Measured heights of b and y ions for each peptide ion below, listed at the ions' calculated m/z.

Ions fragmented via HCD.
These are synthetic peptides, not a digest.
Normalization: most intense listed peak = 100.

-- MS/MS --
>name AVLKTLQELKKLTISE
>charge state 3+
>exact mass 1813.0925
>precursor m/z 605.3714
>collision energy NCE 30
M/Z,Abund,annotation
148.060,41.7,y1
171.113,54.2,b2
235.092,95.8,y2
284.197,8.3,b3
466.295,12.5,y8++
513.340,8.3,b5
626.424,12.5,b6
626.903,8.3,b11++
651.387,4.2,y11++
683.445,20.8,b12++
690.403,12.5,y6
701.911,50.0,y12++
733.969,29.2,b13++
765.959,58.3,y13++
790.511,54.2,b14++
818.498,12.5,y7
822.501,100.0,y14++
834.027,12.5,b15++
872.035,4.2,y15++
883.525,8.3,b8
931.582,8.3,y8
996.609,4.2,b9
1060.625,4.2,y9

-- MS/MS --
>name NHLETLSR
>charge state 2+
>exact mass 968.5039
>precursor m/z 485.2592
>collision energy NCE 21
M/Z,Abund,annotation
175.119,3.0,y1
252.109,100.0,b2
262.151,3.0,y2
365.193,31.0,b3
375.235,3.0,y3
428.238,47.0,y7++
494.236,10.0,b4
595.283,2.0,b5
605.325,53.0,y5
708.367,3.0,b6
718.409,100.0,y6
795.400,2.0,b7

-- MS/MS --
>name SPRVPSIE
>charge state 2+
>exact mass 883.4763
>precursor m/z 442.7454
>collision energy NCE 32
M/Z,Abund,annotation
148.060,63.0,y1
185.092,2.0,b2
261.145,11.0,y2
269.161,5.0,b5++
312.677,6.0,b6++
341.193,11.0,b3
440.262,19.0,b4
445.229,3.0,y4
537.314,4.0,b5
624.346,100.0,b6
700.399,2.0,y6
737.430,31.0,b7

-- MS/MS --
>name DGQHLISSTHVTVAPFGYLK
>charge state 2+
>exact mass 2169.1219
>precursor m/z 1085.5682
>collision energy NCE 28
M/Z,Abund,annotation
438.173,44.4,b4
480.282,22.2,y4
551.257,88.9,b5
664.341,66.7,b6
724.403,100.0,y6
751.373,22.2,b7
795.440,55.6,y7
935.515,22.2,y17++
955.973,33.3,b18++
995.556,44.4,y9
1012.515,33.3,b19++
1028.055,44.4,y19++
1175.580,33.3,b11
1231.683,11.1,y11
1332.731,22.2,y12
1375.696,22.2,b13
1446.734,33.3,b14
1506.795,33.3,y14
1619.879,22.2,y15

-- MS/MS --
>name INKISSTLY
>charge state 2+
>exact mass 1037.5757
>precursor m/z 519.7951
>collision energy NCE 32
M/Z,Abund,annotation
182.081,100.0,y1
228.134,9.0,b2
295.165,21.0,y2
356.229,15.0,b3
469.313,20.0,b4
556.345,9.0,b5
643.377,4.0,b6
744.425,43.0,b7
811.456,14.0,y7
857.509,8.0,b8
925.499,17.0,y8

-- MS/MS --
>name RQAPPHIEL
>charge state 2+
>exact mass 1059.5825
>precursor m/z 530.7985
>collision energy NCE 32
M/Z,Abund,annotation
132.102,6.0,y1
227.132,18.0,b4++
261.145,3.0,y2
275.658,11.0,b5++
285.167,1.0,b2
344.188,100.0,b6++
356.204,25.0,b3
374.229,1.0,y3
400.730,17.0,b7++
453.257,12.0,b4
465.251,27.0,b8++
511.287,1.0,y4
550.310,6.0,b5
608.340,1.0,y5
687.369,32.0,b6
705.393,3.0,y6
800.453,2.0,b7

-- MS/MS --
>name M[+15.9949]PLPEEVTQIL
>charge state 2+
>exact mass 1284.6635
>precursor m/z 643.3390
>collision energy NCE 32
M/Z,Abund,annotation
132.102,32.0,y1
245.095,16.0,b2
245.186,48.0,y2
358.180,29.0,b3
584.275,17.0,b5
713.317,91.0,b6
812.386,100.0,b7
913.434,27.0,b8
1041.492,71.0,b9